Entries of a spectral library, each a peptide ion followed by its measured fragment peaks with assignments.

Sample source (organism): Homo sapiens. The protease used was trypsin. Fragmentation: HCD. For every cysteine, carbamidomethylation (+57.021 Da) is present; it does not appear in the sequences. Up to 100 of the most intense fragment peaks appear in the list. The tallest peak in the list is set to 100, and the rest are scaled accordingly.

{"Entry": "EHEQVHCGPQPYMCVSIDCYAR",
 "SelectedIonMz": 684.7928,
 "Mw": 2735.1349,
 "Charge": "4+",
 "ms2": [[101.071, 8, "Q immonium"], [102.055, 9, "a1"], [104.053, 26, "M immonium"], [110.072, 19, "H immonium"], [116.017, 6], [120.081, 30], [129.103, 14], [133.043, 41, "C(cam) immonium"], [133.128, 11], [136.076, 23, "Y immonium"], [137.116, 20], [171.113, 10], [173.129, 26, "internal SI-CO"], [175.119, 9, "y1"], [185.092, 7], [187.107, 8, "internal VS"], [199.108, 7], [201.123, 8, "internal SI"], [217.136, 7], [232.112, 13, "internal CV-CO"], [233.129, 27, "internal PY-CO"], [249.098, 10, "b2-H2O"], [250.645, 7], [260.106, 6, "internal CV"], [261.123, 13, "internal PY"], [267.109, 16, "b2"], [288.203, 19], [294.223, 13], [298.211, 19], [329.127, 9], [387.150, 8], [392.168, 6], [400.218, 8], [401.506, 6, "b10³⁺"], [461.186, 12], [478.880, 10], [486.220, 7], [488.202, 14, "b12³⁺"], [500.285, 14], [506.306, 8], [510.292, 13], [524.203, 6, "b4"], [537.228, 8], [546.234, 10], [569.250, 29, "y4"], [575.267, 11], [578.748, 8], [583.339, 9], [587.267, 20], [587.754, 10], [592.748, 35, "b10-H2O²⁺"], [599.305, 6], [601.754, 100, "b10²⁺"], [623.275, 7, "b5"], [641.272, 7, "b11-H2O²⁺"], [645.320, 15], [650.277, 19, "b11²⁺"], [658.833, 7], [659.346, 10], [668.859, 7], [669.109, 10], [669.352, 7], [673.349, 7], [682.347, 9], [690.297, 25], [700.359, 16], [701.345, 7], [708.807, 11], [717.816, 21], [722.808, 12, "b12-H2O²⁺"], [731.812, 58, "b12²⁺"], [768.885, 6], [772.885, 8], [774.370, 10], [776.363, 7], [780.369, 7], [783.340, 7], [784.363, 9], [786.427, 10], [787.408, 6], [797.346, 47, "y6"], [797.833, 22], [803.379, 14], [822.836, 6, "y13-H2O²⁺"], [829.391, 7], [831.850, 17, "y13²⁺"], [832.331, 14], [847.390, 7], [877.344, 15, "b14²⁺"], [884.392, 84, "y7"], [890.410, 34], [961.390, 9, "b16-H2O²⁺"], [983.461, 18, "y8"], [989.479, 10], [1143.487, 16, "y9"], [1144.505, 12], [1149.522, 7], [1184.490, 9, "b10-H2O"], [1202.502, 17, "b10"], [1274.527, 6, "y10"]]}
Assignment confidence: 99%

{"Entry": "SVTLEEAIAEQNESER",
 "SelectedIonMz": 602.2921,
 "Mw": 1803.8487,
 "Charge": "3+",
 "ms2": [[129.066, 3], [129.102, 4], [136.076, 5], [147.113, 2], [157.134, 9, "internal AI-CO"], [159.113, 100, "a2"], [169.134, 3], [173.092, 5, "internal EA-CO"], [173.130, 8, "internal VT-CO"], [175.119, 20, "y1"], [185.129, 10, "internal AI"], [185.165, 3], [187.108, 32, "b2"], [187.144, 30, "internal TL-CO"], [201.087, 18, "internal EA"], [201.124, 3, "internal VT"], [213.160, 2], [215.139, 20, "internal TL"], [216.098, 9, "internal NE-CO"], [221.129, 38], [226.082, 3, "internal NE-H2O"], [240.098, 5], [242.097, 2], [243.134, 10, "internal LE"], [244.093, 3, "internal NE"], [249.123, 9], [259.092, 4, "internal EE"], [268.163, 2], [270.144, 13, "b3-H2O"], [288.156, 15, "b3"], [296.160, 3, "internal EAI-H2O"], [304.163, 4, "y2"], [312.120, 3, "internal EEA-H2O"], [314.173, 3, "internal EAI"], [323.206, 3], [330.130, 19, "internal EEA"], [337.114, 3], [341.218, 4], [344.182, 5, "internal TLE"], [352.191, 10], [354.141, 3], [372.175, 2, "internal LEE"], [372.667, 5, "y6-H2O²⁺"], [383.229, 10, "b4-H2O"], [387.076, 2], [391.193, 32, "y3"], [397.209, 5], [404.259, 3], [408.729, 2], [414.741, 5], [415.222, 3], [437.680, 3, "y7-NH3²⁺"], [443.213, 4, "internal LEEA"], [455.203, 3], [455.684, 4], [465.275, 3], [469.317, 17], [470.220, 3], [473.213, 3], [512.274, 12, "b5-H2O"], [520.236, 17, "y4"], [526.250, 10], [544.261, 14], [565.300, 3], [617.257, 9, "y5-NH3"], [634.279, 61, "y5"], [641.316, 9, "b6-H2O"], [647.340, 9], [659.330, 4, "b6"], [684.359, 3], [694.338, 4], [703.373, 68], [712.348, 23, "b7-H2O"], [723.409, 4], [730.355, 11, "b7"], [744.338, 5, "y6-H2O"], [745.315, 22, "y6-NH3"], [760.406, 3], [762.341, 45, "y6"], [780.425, 9], [803.392, 3], [816.459, 18], [823.962, 5], [825.440, 4, "b8-H2O"], [827.468, 5], [828.477, 11], [873.377, 5, "y7-H2O"], [874.361, 3, "y7-NH3"], [891.375, 43, "y7"], [927.412, 3], [929.540, 14], [944.422, 4, "y8-H2O"], [945.392, 11, "y8-NH3"], [962.420, 69, "y8"], [1020.510, 5], [1075.509, 15, "y9"], [1146.542, 5, "y10"], [1156.675, 5], [1275.574, 9, "y11"], [1555.811, 3]]}
Assignment confidence: 99%

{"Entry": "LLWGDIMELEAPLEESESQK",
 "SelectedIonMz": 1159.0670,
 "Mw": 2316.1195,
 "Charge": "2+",
 "ms2": [[120.081, 6], [128.352, 3], [129.102, 6, "y1-H2O"], [146.622, 3], [147.113, 5, "y1"], [159.082, 3], [159.092, 38, "W immonium"], [175.118, 11], [180.962, 4], [185.488, 4], [199.181, 8, "a2"], [201.123, 6], [227.175, 7, "b2"], [247.073, 4], [276.854, 6], [284.009, 5], [296.624, 5], [331.008, 5], [340.185, 7, "internal PLE"], [342.109, 12], [359.135, 26, "internal WGD"], [360.159, 8, "internal DIM"], [362.205, 8, "y3"], [399.219, 10], [459.266, 6], [470.278, 9, "b4"], [472.224, 10], [522.271, 7], [539.303, 7], [540.283, 8], [578.278, 35, "y5"], [585.302, 30, "b5"], [598.283, 6], [654.767, 6], [698.388, 18, "b6"], [707.326, 10, "y6"], [772.386, 8], [836.356, 12, "y7"], [916.305, 6], [958.473, 7, "b8"], [971.434, 7], [974.438, 7], [1028.483, 7, "y9-H2O"], [1046.498, 100, "y9"], [1094.601, 8], [1117.541, 51, "y10"], [1118.529, 20], [1228.533, 7], [1246.577, 52, "y11"], [1359.676, 28, "y12"], [1488.687, 20, "y13"], [1619.754, 31, "y14"], [2023.857, 8]]}
Assignment confidence: 99%

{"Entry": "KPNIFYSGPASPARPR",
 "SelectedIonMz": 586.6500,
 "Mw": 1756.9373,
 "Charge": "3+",
 "ms2": [[101.071, 19], [102.055, 19], [105.066, 24, "b2-NH3²⁺"], [110.072, 35], [112.087, 5, "R-NH3 immonium"], [115.087, 13], [116.071, 5], [120.081, 63, "F immonium"], [126.055, 6], [127.087, 6], [129.066, 8], [129.102, 100], [130.087, 16], [133.043, 7], [136.076, 42, "Y immonium"], [141.102, 10], [143.118, 5], [147.113, 22], [155.081, 7], [157.097, 5], [157.133, 5], [158.092, 6, "y1-NH3"], [159.076, 5], [165.102, 4], [167.081, 7], [169.097, 15], [169.134, 6], [173.129, 8], [175.119, 33, "y1"], [181.061, 14], [183.113, 6], [185.092, 7], [195.076, 5], [197.128, 6], [198.087, 6], [199.072, 9], [199.108, 6], [199.180, 5], [200.140, 7], [201.123, 7], [207.113, 6], [212.103, 26], [215.139, 6], [216.098, 22], [216.133, 7], [226.082, 5], [226.119, 13, "internal GPA"], [226.154, 8, "b2"], [227.102, 5], [240.134, 9], [242.150, 4], [244.166, 6], [249.123, 13], [255.145, 4, "y2-NH3"], [260.197, 7], [272.172, 10, "y2"], [277.117, 6], [282.181, 6], [283.143, 4], [325.187, 9, "internal PNI"], [326.184, 5], [341.146, 5], [426.245, 4, "y8²⁺"], [428.287, 20], [473.317, 5], [498.276, 11, "y10²⁺"], [503.260, 4], [570.254, 6], [571.276, 6], [571.522, 7], [571.768, 6], [579.335, 6, "y5-NH3"], [579.805, 13, "y11²⁺"], [596.362, 5, "y5"], [600.305, 6], [641.299, 5], [653.338, 19, "y12²⁺"], [667.401, 7], [709.886, 9, "y13²⁺"], [710.387, 10, "y13²⁺+i"], [712.346, 6], [744.353, 6], [758.387, 6, "y14-NH3²⁺"], [762.889, 4], [764.396, 4], [766.900, 10, "y14²⁺"], [767.403, 11, "y14²⁺+i"], [769.377, 5], [782.430, 9], [783.418, 5, "b15-H2O²⁺"], [788.442, 8], [815.427, 22, "y15²⁺"], [842.419, 5], [893.446, 4], [910.470, 4], [976.461, 4], [978.517, 6, "y10-NH3"], [1011.448, 4], [1199.611, 7], [1200.597, 5]]}
Assignment confidence: 90%

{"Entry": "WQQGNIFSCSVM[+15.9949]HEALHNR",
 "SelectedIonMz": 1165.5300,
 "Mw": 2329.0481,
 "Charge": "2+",
 "ms2": [[170.060, 33], [175.119, 38, "y1"], [175.684, 7], [187.086, 11], [203.192, 6], [204.113, 31], [272.134, 9, "y2-NH3"], [283.103, 14], [285.158, 10, "internal GNI"], [289.162, 66, "y2"], [298.118, 64, "b2-NH3"], [300.130, 33, "internal QGN"], [315.144, 77, "b2"], [366.140, 10], [368.194, 9], [396.187, 9], [409.148, 9], [409.197, 9, "y3-NH3"], [413.214, 13, "internal QGNI"], [426.221, 99, "y3"], [443.206, 13, "b3"], [524.248, 29], [539.307, 47, "y4"], [580.219, 10], [596.266, 8, "b5-H2O"], [597.243, 37, "b5-NH3"], [610.342, 85, "y5"], [611.337, 17], [614.265, 15, "b5"], [710.325, 11, "b6-NH3"], [727.359, 18, "b6"], [739.386, 56, "y6"], [770.370, 9], [857.397, 9, "b7-NH3"], [874.405, 9, "b7"], [876.438, 72, "y7"], [912.942, 11], [942.454, 12], [958.931, 9], [959.481, 77, "y8-CH4SO"], [968.460, 17], [976.465, 17], [1023.472, 16, "y8"], [1031.975, 11], [1059.552, 9], [1117.010, 12], [1124.519, 9], [1125.021, 32], [1133.538, 33, "prec-CH4SO²⁺"], [1134.030, 54, "prec-CH4SO²⁺+i"], [1145.584, 44, "y10-CH4SO"], [1157.027, 10, "prec-NH3²⁺"], [1305.620, 33], [1306.605, 16], [1370.610, 12], [1375.619, 11], [1392.644, 100, "y12-CH4SO"], [1456.634, 43, "y12"], [1539.719, 95, "y13-CH4SO"], [1603.704, 33, "y13"], [1652.788, 32, "y14-CH4SO"], [1823.855, 36, "y16-CH4SO"], [1934.818, 10], [1935.910, 11], [1951.930, 18], [1952.876, 10], [2307.151, 10]]}
Assignment confidence: 99%